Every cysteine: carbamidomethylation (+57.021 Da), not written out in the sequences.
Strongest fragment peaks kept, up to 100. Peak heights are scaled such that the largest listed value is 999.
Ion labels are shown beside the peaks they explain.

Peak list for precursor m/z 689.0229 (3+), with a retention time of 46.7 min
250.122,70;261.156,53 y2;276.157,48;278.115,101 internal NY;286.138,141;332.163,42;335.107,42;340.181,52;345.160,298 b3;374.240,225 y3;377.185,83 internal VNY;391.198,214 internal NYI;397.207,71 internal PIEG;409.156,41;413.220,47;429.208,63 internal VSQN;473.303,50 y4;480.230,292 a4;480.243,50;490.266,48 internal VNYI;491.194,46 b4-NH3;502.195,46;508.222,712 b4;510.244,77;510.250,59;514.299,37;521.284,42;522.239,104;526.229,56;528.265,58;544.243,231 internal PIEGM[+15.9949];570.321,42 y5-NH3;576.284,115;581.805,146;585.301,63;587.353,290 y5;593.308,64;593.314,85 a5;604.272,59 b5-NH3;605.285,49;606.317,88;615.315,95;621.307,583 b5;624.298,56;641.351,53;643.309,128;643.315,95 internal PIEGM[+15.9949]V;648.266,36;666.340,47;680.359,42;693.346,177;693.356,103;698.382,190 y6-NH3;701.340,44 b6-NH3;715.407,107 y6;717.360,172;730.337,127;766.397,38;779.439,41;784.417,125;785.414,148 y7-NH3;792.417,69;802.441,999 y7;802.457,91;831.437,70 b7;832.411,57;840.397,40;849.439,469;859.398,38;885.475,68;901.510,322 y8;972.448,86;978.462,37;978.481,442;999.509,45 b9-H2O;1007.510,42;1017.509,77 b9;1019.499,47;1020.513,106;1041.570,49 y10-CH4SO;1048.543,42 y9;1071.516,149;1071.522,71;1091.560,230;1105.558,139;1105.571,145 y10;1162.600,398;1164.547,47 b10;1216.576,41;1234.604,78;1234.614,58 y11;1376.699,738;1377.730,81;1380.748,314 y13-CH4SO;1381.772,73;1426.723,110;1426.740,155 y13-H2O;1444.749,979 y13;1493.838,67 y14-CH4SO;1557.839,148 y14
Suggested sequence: MVNYIPIEGM[+15.9949]VSQNVLNK, 99%
Mods: oxidation on M10 | Theoretical neutral mass: 2064.0384 Da | Intensity explained: 54% | Bond coverage: 13 of 17 | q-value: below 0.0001 | Neutral mass: 2064.047 Da

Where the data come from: Material from Chryseobacterium nematophagum was analysed. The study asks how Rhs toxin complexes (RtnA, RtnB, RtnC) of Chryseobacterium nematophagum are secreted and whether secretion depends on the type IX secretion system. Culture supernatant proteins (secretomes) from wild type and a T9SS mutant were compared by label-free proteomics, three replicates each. Sample conditions: material: culture supernatant (secreted proteins); genotype: wild type; time: overnight culture; extract: TCA precipitation. The protein sample was treated with trypsin for digestion. The instrument used was timsTOF HT.